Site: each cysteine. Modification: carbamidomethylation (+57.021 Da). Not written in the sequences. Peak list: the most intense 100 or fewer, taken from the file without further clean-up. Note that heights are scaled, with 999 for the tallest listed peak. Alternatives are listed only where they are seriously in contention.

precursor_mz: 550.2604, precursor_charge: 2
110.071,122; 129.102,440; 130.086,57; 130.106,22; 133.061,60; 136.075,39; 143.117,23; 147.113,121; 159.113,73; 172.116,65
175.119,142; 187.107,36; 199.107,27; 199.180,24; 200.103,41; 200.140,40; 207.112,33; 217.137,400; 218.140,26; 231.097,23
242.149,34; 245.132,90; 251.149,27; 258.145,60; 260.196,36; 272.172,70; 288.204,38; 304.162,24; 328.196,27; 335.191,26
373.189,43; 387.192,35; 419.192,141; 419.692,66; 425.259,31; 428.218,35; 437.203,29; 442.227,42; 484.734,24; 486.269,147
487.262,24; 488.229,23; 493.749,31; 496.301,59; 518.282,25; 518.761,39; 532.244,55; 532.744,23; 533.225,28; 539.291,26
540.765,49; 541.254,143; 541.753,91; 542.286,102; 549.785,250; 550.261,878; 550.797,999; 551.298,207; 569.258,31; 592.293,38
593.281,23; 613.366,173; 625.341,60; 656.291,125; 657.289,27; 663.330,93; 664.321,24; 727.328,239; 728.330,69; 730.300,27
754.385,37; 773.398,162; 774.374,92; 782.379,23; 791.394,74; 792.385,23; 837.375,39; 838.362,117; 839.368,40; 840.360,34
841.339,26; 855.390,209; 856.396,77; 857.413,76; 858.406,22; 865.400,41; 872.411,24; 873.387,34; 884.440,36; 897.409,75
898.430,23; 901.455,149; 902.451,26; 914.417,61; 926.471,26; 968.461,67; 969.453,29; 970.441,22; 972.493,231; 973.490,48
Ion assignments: 550.26 parent^2, 129.10 y(1)-H2O, 217.14 a(2), 727.33 y(7), 855.39 y(8), 541.25 parent-H2O^2, 419.19 y(8)-H2O^2, 656.29 y(6), 147.11 y(1), 838.36 y(8)-NH3, 663.33 y(7)-CH4SO, 541.75 parent-H2O^2 M+1, 245.13 b(2), 856.40 y(8) M+1, 728.33 y(7) M+1, 968.46 y(9), 419.69 y(8)-H2O^2 M+1, 130.09 y(1)-NH3, 373.19 b(3), 839.37 y(8)-NH3 M+1, 837.38 y(8)-H2O, 592.29 y(6)-CH4SO, 569.26 y(5), 657.29 y(6) M+1, 335.19 y(3), 218.14 a(2) M+1, 484.73 y(9)^2, 130.11 y(1)-H2O M+1
Suggested sequence: MLQASSM(ox)STK [99%]
Modifications: oxidation on M7
Theoretical neutral mass: 1098.5049 Da
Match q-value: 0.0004
Residues whose order the peaks leave open: S6-M7, S8-T9
Likely interfering peptide: KAQCPIVER [z=2] - 175.12 y(1), 200.14 b(2), 304.16 y(2), 328.20 b(3), 488.23 b(4), 613.37 y(5), 773.40 y(6), 901.46 y(7), 926.47 b(8), 972.49 y(8)

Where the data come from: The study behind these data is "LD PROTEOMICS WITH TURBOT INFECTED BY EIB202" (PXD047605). This one is from Scophthalmus maximus. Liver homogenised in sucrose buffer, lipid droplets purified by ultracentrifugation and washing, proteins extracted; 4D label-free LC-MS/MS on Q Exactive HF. The sample: material: liver lipid droplets; time: 48 hours post-injection; treatment: PBS injection (control). Protease for the digest: trypsin. The mass spectrometer used was Q Exactive HF, with HCD as the fragmentation method.